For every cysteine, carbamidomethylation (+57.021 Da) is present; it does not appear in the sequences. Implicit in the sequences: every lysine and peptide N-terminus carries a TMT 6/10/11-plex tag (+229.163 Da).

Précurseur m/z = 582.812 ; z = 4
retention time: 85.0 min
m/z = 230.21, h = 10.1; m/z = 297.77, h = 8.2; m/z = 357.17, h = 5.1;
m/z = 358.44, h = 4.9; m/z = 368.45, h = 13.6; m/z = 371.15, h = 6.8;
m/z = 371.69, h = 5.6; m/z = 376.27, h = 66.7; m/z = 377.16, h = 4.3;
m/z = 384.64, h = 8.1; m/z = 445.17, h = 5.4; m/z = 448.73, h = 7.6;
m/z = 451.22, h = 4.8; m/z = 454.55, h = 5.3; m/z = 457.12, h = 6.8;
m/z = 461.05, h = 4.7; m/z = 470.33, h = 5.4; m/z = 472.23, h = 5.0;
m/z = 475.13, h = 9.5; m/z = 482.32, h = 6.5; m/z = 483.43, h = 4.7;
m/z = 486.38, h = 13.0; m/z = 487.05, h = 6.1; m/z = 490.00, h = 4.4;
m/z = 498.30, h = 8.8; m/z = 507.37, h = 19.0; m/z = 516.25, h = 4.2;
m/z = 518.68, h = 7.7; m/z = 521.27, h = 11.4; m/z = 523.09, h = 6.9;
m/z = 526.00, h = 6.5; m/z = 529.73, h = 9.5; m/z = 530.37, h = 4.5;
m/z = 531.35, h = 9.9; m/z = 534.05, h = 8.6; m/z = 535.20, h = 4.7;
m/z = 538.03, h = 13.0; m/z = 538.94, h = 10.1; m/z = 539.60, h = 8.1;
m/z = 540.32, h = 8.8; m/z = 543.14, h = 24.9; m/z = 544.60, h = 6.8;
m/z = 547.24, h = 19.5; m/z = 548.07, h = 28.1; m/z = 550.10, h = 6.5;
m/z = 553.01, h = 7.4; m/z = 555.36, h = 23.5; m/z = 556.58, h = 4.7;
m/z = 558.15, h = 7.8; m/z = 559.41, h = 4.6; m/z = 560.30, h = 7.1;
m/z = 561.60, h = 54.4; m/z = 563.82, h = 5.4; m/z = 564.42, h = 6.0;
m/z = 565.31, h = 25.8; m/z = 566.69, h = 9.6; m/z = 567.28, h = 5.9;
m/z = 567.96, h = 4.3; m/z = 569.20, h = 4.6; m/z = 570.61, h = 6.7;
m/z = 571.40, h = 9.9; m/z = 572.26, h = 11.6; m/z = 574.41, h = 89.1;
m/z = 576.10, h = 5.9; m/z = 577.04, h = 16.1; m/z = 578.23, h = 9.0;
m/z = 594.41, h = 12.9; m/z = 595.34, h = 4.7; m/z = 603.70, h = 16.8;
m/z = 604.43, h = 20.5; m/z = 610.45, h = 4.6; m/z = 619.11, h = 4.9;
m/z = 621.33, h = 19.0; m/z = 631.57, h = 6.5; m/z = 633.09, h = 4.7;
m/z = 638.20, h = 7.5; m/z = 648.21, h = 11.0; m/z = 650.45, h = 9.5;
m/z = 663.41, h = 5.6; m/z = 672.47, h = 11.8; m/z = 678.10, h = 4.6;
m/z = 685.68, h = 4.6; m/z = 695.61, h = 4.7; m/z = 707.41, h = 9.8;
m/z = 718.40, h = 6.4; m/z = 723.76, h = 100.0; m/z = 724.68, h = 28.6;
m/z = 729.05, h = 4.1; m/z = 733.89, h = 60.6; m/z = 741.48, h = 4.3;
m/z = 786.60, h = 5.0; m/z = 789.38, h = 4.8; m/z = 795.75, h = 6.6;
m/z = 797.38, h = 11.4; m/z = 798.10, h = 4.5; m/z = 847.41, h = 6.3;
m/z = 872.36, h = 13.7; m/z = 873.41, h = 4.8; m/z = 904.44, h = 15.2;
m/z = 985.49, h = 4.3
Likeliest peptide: LSGAQADLHIGEGDSIRFGR 0.99
PTMs: only the fixed ones
Calculated monoisotopic mass: 2327.2185 Da
Matched intensity: 15%
Bond coverage: 6 of 19
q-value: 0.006
Protein: Persulfide dioxygenase ETHE1, mitochondrial (Ethe1, Q9DCM0)
Protein positions: 105-124
Taxon: Mus musculus
Precursor neutral mass: 2327.219 Da
Residues the ladder does not order: L1-D7, G11-D14, I16-R20
Ion assignments: 648.21 [y5], 368.45 [y6++], 547.24 [y10++], 603.70 [y11++], 672.47 [y12++], 486.38 [y13+++], 872.36 [b7], 985.49 [b8], 561.60 [b9++], 797.38 [b14++], 540.32 [b4-H2O], 873.41 [b7 M+1]

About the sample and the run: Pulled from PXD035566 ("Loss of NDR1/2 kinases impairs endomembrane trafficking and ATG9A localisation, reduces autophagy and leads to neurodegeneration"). Biological source: Mus musculus. Conditions of this sample: strain: C57BL/6J background; material: hippocampus; time: postnatal day 20; extract: total proteome (phospho-enrichment flow-through), high-pH reversed-phase fraction; tmt mix: 5 control and 5 Ndr1/2 double knockout hippocampi; fraction: high-pH fraction 4. Digest: trypsin. Tandem mass spectra were obtained on Orbitrap Eclipse by means of CID fragmentation. Fragments were measured at unit resolution, so match them within 0.5 m/z.